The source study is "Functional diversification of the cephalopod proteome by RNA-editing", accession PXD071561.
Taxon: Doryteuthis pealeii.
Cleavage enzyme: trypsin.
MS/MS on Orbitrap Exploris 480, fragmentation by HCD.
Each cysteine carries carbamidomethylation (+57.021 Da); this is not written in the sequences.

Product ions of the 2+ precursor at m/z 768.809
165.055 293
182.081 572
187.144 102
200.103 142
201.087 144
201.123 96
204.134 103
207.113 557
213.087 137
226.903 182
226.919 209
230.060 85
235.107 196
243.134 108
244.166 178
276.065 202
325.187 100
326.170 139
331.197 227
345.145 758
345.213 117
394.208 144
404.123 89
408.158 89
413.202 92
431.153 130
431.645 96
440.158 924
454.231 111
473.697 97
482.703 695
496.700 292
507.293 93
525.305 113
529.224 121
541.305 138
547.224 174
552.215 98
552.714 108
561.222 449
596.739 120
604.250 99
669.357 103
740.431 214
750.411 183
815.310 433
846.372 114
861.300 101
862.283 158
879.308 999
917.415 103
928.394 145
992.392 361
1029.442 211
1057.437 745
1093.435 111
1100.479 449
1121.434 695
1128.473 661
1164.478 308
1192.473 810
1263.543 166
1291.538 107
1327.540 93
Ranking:
- CDQM[+15.9949]RGDIEAYY	0.99
Calculated mass: 1535.6021 Da; Share of listed intensity explained: 65%; Backbone bonds with an ion: 7 of 11; Termini: one end was not made by the enzyme; Stretches of unproven order: C1-D2, M4-D7
Fragment annotation:
b7: 879.308
b7^2+: 440.158
b10: 1192.473
y2: 345.145
b9-CH4SO: 1057.437
b9: 1121.434
b10-CH4SO: 1128.473
y1: 182.081
int. AY-CO: 207.113
b9^2+: 561.222
b7-CH4SO: 815.310
b8: 992.392
a10: 1164.478
b8^2+: 496.700
b2: 276.065
int. AY: 235.107
b7-NH3: 862.283
b8-CH4SO: 928.394
int. EA: 201.087
b7-H2O^2+: 431.153
b10^2+: 596.739
a9: 1093.435
int. IE: 243.134
b9-H2O^2+ 13C: 552.714
b11-CH4SO: 1291.538
b7-H2O: 861.300
b9-H2O^2+: 552.215
b7-NH3^2+: 431.645
b3: 404.123